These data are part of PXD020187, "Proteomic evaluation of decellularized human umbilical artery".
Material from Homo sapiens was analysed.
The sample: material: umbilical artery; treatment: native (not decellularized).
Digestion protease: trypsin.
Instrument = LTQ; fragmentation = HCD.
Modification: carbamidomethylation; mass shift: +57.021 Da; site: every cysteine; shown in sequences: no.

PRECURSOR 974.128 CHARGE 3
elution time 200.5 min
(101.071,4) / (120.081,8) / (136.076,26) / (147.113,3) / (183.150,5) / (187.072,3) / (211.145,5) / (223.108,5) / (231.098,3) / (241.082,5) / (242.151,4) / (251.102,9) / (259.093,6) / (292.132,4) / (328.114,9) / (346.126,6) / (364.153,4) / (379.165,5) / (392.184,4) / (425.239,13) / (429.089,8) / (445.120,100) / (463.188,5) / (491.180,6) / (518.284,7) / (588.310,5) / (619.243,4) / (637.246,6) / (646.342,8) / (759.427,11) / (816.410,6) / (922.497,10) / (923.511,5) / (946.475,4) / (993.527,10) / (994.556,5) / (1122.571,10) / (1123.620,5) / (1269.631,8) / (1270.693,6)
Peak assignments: 147.113 [y1], 518.284 [y4], 646.342 [y5], 759.427 [y6], 922.497 [y7], 993.527 [y8], 1122.571 [y9], 1269.631 [y10], 259.093 [b2], 346.126 [b3], 637.246 [b5], 241.082 [b2-H2O], 328.114 [b3-H2O], 491.180 [b4-H2O], 619.243 [b5-H2O], 231.098 [a2], 183.150 [internal PI-CO], 187.072 [internal DA], 211.145 [internal PI], 223.108 [internal SY-CO], 242.151 [internal LQ], 251.102 [internal SY], 292.132 [internal YQ], 364.153 [internal EAY], 379.165 [internal SYQ], 392.184 [internal DYI], 425.239 [internal PIVD], 101.071 [imm. Q], 120.081 [imm. F], 136.076 [imm. Y]
Assignment: EESYQPIVDYIDAQFEAYLQEELK (highly likely)
Monoisotopic mass: 2919.3702 Da | Intensity explained: 59% | Bonds covered: 11 of 23 | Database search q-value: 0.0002 | Protein match: Septin-10 (SEPTIN10, Q9P0V9) | Position in protein: 136-159 | Organism: Homo sapiens | Neutral mass: 2919.362 Da | Residues whose order the peaks leave open: Y4-Q5, P6-Q14, E21-L23